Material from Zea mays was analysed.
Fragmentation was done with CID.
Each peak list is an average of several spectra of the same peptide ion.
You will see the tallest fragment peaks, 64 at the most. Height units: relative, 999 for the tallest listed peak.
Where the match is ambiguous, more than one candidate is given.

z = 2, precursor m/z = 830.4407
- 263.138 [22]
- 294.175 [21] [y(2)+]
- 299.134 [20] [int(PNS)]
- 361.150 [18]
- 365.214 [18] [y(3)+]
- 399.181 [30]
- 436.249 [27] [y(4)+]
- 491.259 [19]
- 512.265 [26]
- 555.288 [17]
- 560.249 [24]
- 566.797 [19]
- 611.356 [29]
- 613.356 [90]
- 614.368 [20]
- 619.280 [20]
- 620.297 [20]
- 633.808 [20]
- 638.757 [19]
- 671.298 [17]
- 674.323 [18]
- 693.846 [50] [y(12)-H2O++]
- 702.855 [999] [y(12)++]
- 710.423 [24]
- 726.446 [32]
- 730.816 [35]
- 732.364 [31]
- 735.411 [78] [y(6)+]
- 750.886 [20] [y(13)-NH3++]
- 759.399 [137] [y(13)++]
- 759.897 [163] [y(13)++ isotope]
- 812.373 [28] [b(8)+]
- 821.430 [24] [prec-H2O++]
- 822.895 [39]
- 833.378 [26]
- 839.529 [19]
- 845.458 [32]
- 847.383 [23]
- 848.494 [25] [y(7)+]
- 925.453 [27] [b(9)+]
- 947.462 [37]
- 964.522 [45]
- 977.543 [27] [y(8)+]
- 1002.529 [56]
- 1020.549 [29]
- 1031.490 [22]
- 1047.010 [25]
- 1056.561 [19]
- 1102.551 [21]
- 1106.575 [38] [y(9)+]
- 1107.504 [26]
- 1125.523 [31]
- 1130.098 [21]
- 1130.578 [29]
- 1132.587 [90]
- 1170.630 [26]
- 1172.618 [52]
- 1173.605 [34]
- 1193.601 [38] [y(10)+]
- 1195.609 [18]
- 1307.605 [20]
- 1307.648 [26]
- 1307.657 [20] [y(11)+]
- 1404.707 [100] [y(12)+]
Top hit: AAIPNSEEIWLAAFK
Match confidence: 99%
Modified residues: none
Formula: C78H118N18O22
Theoretical neutral mass: 1658.8668 Da
Residues the ladder does not order: W10-L11, F14-K15